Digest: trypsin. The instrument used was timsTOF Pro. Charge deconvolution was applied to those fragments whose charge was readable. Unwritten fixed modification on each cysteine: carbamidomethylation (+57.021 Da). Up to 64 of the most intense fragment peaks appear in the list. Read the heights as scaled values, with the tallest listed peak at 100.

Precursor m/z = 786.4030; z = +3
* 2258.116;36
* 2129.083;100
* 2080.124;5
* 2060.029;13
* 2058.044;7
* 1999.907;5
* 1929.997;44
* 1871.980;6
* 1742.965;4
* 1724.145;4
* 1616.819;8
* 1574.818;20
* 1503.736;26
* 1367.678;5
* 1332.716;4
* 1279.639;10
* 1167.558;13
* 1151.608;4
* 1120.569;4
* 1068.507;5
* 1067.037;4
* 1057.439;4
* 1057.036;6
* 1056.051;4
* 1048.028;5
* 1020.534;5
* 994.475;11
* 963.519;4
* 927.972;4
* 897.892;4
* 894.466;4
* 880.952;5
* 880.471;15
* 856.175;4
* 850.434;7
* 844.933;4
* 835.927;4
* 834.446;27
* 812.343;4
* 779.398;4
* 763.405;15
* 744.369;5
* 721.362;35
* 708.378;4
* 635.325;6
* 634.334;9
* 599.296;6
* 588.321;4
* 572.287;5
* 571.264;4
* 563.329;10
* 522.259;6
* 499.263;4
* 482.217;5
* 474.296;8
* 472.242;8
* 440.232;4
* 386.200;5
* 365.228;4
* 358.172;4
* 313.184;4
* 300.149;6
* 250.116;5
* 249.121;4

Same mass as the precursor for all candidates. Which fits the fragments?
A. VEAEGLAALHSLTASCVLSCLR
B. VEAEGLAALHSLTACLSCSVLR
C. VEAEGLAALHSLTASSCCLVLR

Pick B, VEAEGLAALHSLTACLSCSVLR. b and y ion matches: 9 for A, 13 for B and 9 for C.

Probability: 99%
Fragment annotation: GLAA internal (313.184) | y4 (474.296) | b6 (599.296) | y5 (634.334) | y6 (721.362) | y7 (834.446) | y15-NH3++ (835.927) | y17-NH3++ (927.972) | y8 (994.475) | y19-H2O++ (1020.534) | y20-H2O++ (1056.051) | y21-H2O++ (1120.569) | y11 (1279.639) | y13 (1503.736) | y14 (1616.819) | y17 (1871.980) | y19 (2058.044) | y20 (2129.083) | y21 (2258.116)